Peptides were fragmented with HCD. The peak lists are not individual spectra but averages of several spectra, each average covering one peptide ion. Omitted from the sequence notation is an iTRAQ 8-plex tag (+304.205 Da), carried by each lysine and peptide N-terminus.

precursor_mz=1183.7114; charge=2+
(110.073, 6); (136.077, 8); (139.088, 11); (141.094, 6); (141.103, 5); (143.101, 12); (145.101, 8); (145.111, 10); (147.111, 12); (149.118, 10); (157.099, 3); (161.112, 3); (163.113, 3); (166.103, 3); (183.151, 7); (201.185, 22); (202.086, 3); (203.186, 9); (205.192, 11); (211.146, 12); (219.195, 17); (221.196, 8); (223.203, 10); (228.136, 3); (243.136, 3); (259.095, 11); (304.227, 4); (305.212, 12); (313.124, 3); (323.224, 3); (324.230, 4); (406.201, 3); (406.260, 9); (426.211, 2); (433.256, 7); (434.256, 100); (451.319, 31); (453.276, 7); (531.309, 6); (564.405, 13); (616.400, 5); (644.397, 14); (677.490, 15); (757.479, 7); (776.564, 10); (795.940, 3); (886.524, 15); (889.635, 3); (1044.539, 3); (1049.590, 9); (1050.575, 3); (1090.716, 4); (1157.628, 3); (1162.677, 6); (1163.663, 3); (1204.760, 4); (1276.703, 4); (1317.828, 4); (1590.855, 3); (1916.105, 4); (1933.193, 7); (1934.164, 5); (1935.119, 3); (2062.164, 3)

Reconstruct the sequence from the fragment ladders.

Charge 2+ and m/z 1183.7114 put the neutral mass of the precursor at 2365.408 Da.

Take water plus a proton (19.018) as the start and read the y series from the C-terminus:
y1 451.319: +432.301 = K(+304.21)
y2 564.405: +113.086 = L/I
y3 677.490: +113.085 = L/I
y4 776.564: +99.074 = V
y5 889.635: +113.071 = L/I
y7 1090.716: +201.081 = perhaps N + S (order unknown)
y8 1204.760: +114.044 = N
y9 1317.828: +113.068 = L/I
Last y -> MH+ (whole peptide): 1048.59 = an open gap

In the b series, reading runs from the N-terminus and begins at a proton (1.007):
b1 434.256: +433.249 = E with the terminal +304.21
b2 531.309: +97.053 = P
b3 644.397: +113.088 = L/I
b4 757.479: +113.082 = L/I
b5 886.524: +129.045 = E
b6 1049.590: +163.066 = Y
b7 1162.677: +113.087 = L/I
b8 1276.703: +114.026 = N
b ion 1590.855: +314.152 = perhaps Q + W (order unknown)
b ion 1916.105: +325.250 = an open gap
Step from the final b ion to the whole peptide (MH+ - H2O): 432.30 = K(+304.21)

Sequence with mass gaps: EPLLEYLN(201.081 Da)LVLLK. L is written for L/I.

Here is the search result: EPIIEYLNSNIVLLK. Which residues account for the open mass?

201.081: SN, 201.075 by calculation
The peptide's calculated mass is 2365.408 Da.

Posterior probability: 0.99
Annotation:
- 136.077: immonium Y
- 183.151: internal PI-CO
- 202.086: internal NS
- 211.146: internal PI
- 228.136: internal LN
- 243.136: internal IE
- 305.212: tag ion
- 324.230: internal PII
- 406.201: internal IEY
- 406.260: a1+
- 434.256: b1+
- 451.319: y1+
- 453.276: internal PIIE
- 531.309: b2+
- 564.405: y2+
- 616.400: a3+
- 644.397: b3+
- 677.490: y3+
- 757.479: b4+
- 776.564: y4+
- 886.524: b5+
- 889.635: y5+
- 1049.590: b6+
- 1090.716: y7+
- 1162.677: b7+
- 1163.663: b7+ isotope
- 1204.760: y8+
- 1276.703: b8+
- 1317.828: y9+
- 1590.855: b11+
- 1916.105: b14+
- 1933.193: y14+